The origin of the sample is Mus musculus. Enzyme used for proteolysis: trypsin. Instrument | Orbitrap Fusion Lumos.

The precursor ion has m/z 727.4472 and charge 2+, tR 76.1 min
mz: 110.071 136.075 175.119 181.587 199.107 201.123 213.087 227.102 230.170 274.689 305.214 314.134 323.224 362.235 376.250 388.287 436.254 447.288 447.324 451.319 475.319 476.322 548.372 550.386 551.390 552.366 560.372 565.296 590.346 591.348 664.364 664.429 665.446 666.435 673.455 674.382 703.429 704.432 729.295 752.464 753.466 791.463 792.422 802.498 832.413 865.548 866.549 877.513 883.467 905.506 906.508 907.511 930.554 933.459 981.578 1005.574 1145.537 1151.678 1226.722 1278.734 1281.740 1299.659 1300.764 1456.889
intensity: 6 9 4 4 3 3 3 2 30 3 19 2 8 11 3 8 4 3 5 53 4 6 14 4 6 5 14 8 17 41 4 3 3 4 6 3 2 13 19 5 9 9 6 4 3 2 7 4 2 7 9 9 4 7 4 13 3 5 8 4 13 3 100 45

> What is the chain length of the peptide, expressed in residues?
Residue count: 8.

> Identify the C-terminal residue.
Lysine (K).

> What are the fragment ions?
whole tag at 305.214 | b1 at 362.235 | a2 at 447.324 | y1 at 451.319 | b2 at 475.319 | y2 at 550.386 | b3 at 590.346 | y3 at 664.429 | b4 at 703.429

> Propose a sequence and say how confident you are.
[TMTpro]-GLDISNVK[TMTpro]
Confidence: 0.99
Other candidates: none

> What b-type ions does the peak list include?
b1, b2, b3 and b4.

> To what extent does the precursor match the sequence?
Error in ppm: +0.1 (calculated m/z 727.4471).

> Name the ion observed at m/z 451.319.
m/z 451.319 is labelled y1, which refers to the last residue (K), charge 1+.

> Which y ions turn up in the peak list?
y1, y2 and y3.